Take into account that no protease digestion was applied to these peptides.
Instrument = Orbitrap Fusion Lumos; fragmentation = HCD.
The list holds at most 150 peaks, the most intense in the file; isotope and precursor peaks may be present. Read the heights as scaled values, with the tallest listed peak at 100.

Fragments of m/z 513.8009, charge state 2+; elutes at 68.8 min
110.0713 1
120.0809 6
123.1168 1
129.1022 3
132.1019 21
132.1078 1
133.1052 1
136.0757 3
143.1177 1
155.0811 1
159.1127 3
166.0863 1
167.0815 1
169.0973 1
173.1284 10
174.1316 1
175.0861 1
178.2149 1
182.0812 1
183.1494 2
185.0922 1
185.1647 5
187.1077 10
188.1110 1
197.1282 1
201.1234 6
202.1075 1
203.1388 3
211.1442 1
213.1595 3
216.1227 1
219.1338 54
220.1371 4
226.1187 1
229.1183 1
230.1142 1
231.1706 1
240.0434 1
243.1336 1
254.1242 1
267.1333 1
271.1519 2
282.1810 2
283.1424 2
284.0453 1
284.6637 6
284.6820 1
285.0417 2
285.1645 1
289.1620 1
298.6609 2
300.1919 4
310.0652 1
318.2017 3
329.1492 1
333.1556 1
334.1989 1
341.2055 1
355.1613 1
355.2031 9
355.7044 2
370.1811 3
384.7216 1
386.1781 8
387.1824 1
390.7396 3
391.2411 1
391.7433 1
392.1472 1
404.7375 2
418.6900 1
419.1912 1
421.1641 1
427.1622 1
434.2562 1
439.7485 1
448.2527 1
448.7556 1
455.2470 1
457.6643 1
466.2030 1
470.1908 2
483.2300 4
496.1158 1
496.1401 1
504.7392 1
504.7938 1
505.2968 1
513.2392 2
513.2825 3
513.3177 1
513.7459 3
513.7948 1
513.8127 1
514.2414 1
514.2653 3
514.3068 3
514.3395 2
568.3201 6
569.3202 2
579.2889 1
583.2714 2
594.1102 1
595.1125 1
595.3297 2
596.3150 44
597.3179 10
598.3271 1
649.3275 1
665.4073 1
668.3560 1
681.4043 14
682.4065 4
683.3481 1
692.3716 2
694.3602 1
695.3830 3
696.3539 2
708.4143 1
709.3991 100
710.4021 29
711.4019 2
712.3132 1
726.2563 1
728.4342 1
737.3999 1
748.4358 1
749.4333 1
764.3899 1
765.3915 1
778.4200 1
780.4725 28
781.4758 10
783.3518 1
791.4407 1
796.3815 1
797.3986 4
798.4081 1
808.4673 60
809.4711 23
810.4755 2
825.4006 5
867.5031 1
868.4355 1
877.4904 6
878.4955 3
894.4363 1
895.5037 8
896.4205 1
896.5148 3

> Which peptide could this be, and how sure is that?
NRDPILVSL
Probability: 99%

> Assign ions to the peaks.
y1	132.1019
y2	219.1338
y3	318.2017
b2	271.1519
b3	386.1781
b4	483.2300
b5	596.3150
b5²⁺	298.6609
b6	709.3991
b6²⁺	355.2031
b7	808.4673
b7²⁺	404.7375
b8	895.5037
b8²⁺	448.2527
y2-H2O	201.1234
y3-H2O	300.1919
b2-NH3	254.1242
b4-NH3	466.2030
b5-NH3	579.2889
b6-NH3	692.3716
b7-NH3	791.4407
b8-H2O	877.4904
a5	568.3201
a6	681.4043
a7	780.4725
a8	867.5031
p-H2O²⁺	504.7938
internal-VS-CO	159.1127
internal-VS-H2O	169.0973
internal-PI-CO	183.1494
internal-LV-CO	185.1647
internal-VS	187.1077
internal-PI	211.1442
internal-LV	213.1595
y1 M+1	133.1052
internal-VS M+1	188.1110
y2 M+1	220.1371
b6²⁺ M+1	355.7044
b3 M+1	387.1824
b8²⁺ M+1	448.7556
p-H2O²⁺ M+1	505.2968
a5 M+1	569.3202
b5 M+1	597.3179
a6 M+1	682.4065
b6 M+1	710.4021
b6 M+2	711.4019
a7 M+1	781.4758
b7 M+1	809.4711
b7 M+2	810.4755
b8-H2O M+1	878.4955
b8 M+1	896.5148

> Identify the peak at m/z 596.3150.
Identity of m/z 596.3150: b5 - the first 5 residues (NRDPI), charge 1+.

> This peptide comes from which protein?
Coronin-2A (CORO2A, Q92828), residues 389 to 397.

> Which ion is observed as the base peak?
At m/z 709.3991: b6, corresponding to the first 6 residues (NRDPIL), charge 1+.